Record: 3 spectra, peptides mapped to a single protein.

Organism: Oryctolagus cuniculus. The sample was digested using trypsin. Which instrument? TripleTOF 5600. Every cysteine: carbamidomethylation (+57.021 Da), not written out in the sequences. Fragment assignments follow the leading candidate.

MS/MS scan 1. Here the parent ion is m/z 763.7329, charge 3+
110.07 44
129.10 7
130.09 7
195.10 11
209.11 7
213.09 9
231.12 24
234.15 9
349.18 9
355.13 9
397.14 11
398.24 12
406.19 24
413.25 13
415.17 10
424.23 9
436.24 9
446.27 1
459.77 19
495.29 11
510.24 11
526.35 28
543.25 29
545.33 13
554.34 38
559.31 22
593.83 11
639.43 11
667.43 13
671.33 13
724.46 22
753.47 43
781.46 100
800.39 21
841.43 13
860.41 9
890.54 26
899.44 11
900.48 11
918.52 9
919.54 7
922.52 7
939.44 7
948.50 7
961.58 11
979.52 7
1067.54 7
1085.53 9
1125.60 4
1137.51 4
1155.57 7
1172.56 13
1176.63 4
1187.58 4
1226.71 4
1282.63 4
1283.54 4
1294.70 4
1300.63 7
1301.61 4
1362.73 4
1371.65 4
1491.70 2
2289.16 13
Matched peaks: 349.18 y3+ +SDK, 406.19 y4+ +G, 543.25 y5+ +H, 800.39 y7+ +EK, 1085.53 y9+ +WV, 1172.56 y10+ +S, 1300.63 y11+ +Q, 1371.65 y12+ +A, 554.34 b6+, 667.43 b7+ +I, 781.46 b9+ +GG, 918.52 b10+ +H, 459.77 b10++, 495.29 b11++ +A, 559.31 b12++ +Q, 1067.54 y9-H2O+, 1282.63 y11-H2O+, 1491.70 y13-NH3+, 424.23 b5-NH3+, 593.83 b13-H2O++, 526.35 a6+, 639.43 a7+, 753.47 a9+, 890.54 a10+, 2289.16 prec+, 397.14 int HGSD, 110.07 immonium H
Assignment: RGGGLLIGGHAQSWVEKHGSDK 0.99

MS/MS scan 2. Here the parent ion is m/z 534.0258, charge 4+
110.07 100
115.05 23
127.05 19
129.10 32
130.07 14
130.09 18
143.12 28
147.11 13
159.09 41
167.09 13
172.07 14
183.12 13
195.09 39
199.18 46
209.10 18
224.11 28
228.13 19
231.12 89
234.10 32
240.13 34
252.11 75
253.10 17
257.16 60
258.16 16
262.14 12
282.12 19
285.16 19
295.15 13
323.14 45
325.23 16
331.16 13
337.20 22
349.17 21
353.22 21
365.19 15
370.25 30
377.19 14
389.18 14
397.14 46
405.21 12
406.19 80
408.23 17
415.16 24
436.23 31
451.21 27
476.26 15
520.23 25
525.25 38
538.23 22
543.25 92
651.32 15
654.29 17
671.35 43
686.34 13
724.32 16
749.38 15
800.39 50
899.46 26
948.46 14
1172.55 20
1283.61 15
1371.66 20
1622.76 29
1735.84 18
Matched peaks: 262.14 y2+ +DK, 349.17 y3+ +S, 406.19 y4+ +G, 543.25 y5+ +H, 671.35 y6+ +K, 800.39 y7+ +E, 899.46 y8+ +V, 1172.55 y10+ +SW, 1371.66 y12+ +AQ, 686.34 y12++, 1622.76 y15+ +GGH, 1735.84 y16+ +I, 115.05 b2+ +GG, 172.07 b3+ +G, 285.16 b4+ +L, 129.10 y1-H2O+, 130.09 y1-NH3+, 331.16 y3-H2O+, 195.09 y4-NH3++, 525.25 y5-H2O+, 1283.61 y11-NH3+, 408.23 b10-H2O++, 257.16 a4+, 228.13 int GGL, 252.11 int GGH, 282.12 int HGS, 323.14 int GGHA, 365.19 int IGGH, 397.14 int HGSD, 110.07 immonium H, 159.09 immonium W
Assignment: GGGLLIGGHAQSWVEKHGSDK 0.99

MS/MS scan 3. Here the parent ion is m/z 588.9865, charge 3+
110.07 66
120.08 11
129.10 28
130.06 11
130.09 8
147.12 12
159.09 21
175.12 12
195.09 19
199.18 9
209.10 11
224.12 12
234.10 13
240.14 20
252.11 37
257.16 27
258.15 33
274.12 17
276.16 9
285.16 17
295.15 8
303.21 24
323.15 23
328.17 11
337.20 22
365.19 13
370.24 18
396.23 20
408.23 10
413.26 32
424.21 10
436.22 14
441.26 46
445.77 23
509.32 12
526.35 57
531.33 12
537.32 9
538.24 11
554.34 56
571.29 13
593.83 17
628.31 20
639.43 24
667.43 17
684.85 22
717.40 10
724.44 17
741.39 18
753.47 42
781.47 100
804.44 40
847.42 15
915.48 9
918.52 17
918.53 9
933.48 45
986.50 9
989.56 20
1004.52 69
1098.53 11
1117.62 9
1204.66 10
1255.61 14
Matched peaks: 147.12 y1+ +K, 276.16 y2+ +E, 847.42 y7+, 424.21 y7++, 1098.53 y10+ +GGH, 328.17 b4+, 441.26 b5+ +L, 554.34 b6+ +L, 667.43 b7+ +I, 724.44 b8+ +G, 781.47 b9+ +G, 918.53 b10+ +H, 989.56 b11+ +A, 1117.62 b12+ +Q, 1204.66 b13+ +S, 129.10 y1-H2O+, 258.15 y2-H2O+, 537.32 b6-NH3+, 593.83 b13-H2O++, 413.26 a5+, 526.35 a6+, 639.43 a7+, 753.47 a9+, 252.11 int GGH, 285.16 int GGGL, 323.15 int GGHA, 365.19 int IGGH, 110.07 immonium H, 159.09 immonium W
Assignment: RGGGLLIGGHAQSWVEK 0.99

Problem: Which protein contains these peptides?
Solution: TRPM8 channel-associated factor 3 (LOC100358868, G1SF28).

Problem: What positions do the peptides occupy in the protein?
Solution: RGGGLLIGGHAQSWVEK (145-161), RGGGLLIGGHAQSWVEKHGSDK (145-166), GGGLLIGGHAQSWVEKHGSDK (146-166).

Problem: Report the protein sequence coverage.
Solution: Coverage: 22 of 916 residues, 2%.